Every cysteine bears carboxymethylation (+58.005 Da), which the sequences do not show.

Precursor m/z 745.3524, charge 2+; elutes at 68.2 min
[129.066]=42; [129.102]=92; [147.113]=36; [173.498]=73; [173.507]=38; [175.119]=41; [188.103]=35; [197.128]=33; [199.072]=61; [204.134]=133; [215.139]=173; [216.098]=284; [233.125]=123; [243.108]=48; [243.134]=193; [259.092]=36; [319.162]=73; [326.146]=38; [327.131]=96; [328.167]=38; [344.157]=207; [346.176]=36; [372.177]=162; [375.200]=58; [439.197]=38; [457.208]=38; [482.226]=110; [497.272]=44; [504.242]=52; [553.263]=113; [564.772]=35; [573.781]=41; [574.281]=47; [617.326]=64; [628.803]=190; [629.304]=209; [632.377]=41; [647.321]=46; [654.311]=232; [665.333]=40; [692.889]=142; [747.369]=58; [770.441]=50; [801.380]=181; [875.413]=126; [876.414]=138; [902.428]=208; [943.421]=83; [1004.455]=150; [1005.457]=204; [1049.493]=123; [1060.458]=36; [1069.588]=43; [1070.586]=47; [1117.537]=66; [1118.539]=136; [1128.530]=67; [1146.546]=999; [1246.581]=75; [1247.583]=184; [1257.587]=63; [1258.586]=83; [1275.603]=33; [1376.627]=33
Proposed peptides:
1. TNQPFTFTAYDGK [almost certain, 99%]
Precursor mass error: +1.2 ppm; Explained intensity: 57%; Cleavages seen: 11 of 12; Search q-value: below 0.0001; Stretches of unproven order: T1-N2
Assignments: 129.102 (y1-H2O), 147.113 (y1), 188.103 (a2), 199.072 (b2-NH3), 204.134 (y2), 216.098 (b2), 243.108 (internal-NQ), 319.162 (y3), 326.146 (b3-H2O), 327.131 (b3-NH3), 328.167 (internal-PFT-H2O), 344.157 (b3), 346.176 (internal-PFT), 482.226 (y4), 553.263 (y5), 564.772 (y10-H2O++), 573.781 (y10++), 574.281 (y10++ isotope), 628.803 (y11-H2O++), 629.304 (y11-H2O++ isotope), 654.311 (y6), 665.333 (internal-PFTFTA), 801.380 (y7), 902.428 (y8), 1049.493 (y9), 1128.530 (y10-H2O), 1146.546 (y10), 1257.587 (y11-NH3), 1258.586 (y11-NH3 isotope)
Likely interfering peptide: IEELEEEIEAER (2+, m/z 744.86): 175.119 (y1), 243.134 (b2), 372.177 (b3), 375.200 (y3), 504.242 (y4), 617.326 (y5), 875.413 (y7), 1004.455 (y8), 1117.537 (y9), 1246.581 (y10)

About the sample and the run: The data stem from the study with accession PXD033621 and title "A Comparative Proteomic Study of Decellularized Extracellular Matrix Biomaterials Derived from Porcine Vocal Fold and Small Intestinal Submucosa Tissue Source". The material is from Sus scrofa. Recorded for this sample: material: vocal fold; treatment: native (not decellularized). Proteolytic enzyme: trypsin. Instrument | Orbitrap Fusion.